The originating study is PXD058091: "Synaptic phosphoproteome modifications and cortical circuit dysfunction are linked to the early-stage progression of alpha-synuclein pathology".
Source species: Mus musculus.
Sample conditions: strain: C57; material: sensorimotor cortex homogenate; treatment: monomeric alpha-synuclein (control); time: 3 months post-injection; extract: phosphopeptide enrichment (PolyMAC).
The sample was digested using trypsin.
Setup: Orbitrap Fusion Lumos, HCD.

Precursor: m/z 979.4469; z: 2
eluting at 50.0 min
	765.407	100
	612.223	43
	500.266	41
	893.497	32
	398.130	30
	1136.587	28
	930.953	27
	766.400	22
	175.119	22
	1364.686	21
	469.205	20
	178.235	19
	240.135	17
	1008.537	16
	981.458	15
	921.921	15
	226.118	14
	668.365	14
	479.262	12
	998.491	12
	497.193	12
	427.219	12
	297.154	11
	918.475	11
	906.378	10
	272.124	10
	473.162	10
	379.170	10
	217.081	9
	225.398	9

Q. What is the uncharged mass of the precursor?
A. 1956.879 Da, obtained as 2 × (m/z − 1.00728).

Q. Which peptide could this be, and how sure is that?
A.
* (ac)-S(ph)NNGVDIQDKPPAPPMR - 99%

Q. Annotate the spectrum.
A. 175.119 [y1], 272.124 [internal GVD], 500.266 [y4], 668.365 [y6], 765.407 [y7], 893.497 [y8], 1008.537 [y9], 1136.587 [y10], 1364.686 [y12]

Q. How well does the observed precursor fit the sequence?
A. The error is +1.4 ppm, given a calculated m/z of 979.4455.

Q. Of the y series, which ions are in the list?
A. y1, y4, y6, y7, y8, y9, y10 and y12.